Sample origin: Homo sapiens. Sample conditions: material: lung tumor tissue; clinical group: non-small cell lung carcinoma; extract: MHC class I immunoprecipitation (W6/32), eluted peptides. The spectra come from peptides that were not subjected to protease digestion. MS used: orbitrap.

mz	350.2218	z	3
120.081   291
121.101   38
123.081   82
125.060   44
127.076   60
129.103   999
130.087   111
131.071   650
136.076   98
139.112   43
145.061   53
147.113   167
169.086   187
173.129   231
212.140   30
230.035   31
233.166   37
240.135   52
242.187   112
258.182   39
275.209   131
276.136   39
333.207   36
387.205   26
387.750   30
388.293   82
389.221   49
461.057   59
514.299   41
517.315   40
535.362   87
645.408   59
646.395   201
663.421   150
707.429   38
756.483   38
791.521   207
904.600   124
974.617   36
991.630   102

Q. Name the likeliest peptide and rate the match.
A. GSLKQFLKK [near certain, 99%]

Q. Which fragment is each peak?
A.
120.081  Imm-F
129.103  y1-H2O
130.087  y1-NH3
145.061  b2
147.113  y1
240.135  b3-H2O
258.182  y2-NH3
275.209  y2
387.750  y6-NH3²⁺
388.293  y3
389.221  int QFL
514.299  b5
517.315  int LKQF
535.362  y4
646.395  y5-NH3
663.421  y5
791.521  y6
904.600  y7
991.630  y8

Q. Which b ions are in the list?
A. b2 and b5.